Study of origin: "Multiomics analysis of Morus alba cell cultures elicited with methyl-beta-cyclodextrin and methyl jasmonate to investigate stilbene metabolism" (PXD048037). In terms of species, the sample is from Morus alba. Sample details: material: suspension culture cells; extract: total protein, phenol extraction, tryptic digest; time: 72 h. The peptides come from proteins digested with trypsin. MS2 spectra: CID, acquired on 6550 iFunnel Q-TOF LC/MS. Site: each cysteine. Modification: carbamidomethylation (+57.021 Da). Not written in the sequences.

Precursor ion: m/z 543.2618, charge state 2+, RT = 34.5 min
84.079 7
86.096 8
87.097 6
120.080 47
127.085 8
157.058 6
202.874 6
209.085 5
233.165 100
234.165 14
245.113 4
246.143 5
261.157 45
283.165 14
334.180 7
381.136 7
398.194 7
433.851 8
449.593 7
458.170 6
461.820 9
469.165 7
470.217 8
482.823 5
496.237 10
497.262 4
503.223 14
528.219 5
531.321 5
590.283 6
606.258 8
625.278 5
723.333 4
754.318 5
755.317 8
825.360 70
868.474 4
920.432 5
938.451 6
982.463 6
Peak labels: 496.237 y4, 625.278 y5 +E, 754.318 y6 +E, 825.360 y7 +A, 938.451 y8 +I, 261.157 b2 +FI, 590.283 b5 +AEE, 245.113 y2-17, 920.432 y8-18, 233.165 a2, 86.096 imm. L/I, 120.080 imm. F
Sequences that fit:
1. FIAEEYADK (confidence 0.99)
Elemental formula: C50H72N10O17; Monoisotopic mass: 1084.5077 Da; Mass error: +1.2 ppm; Bond coverage: 5 of 8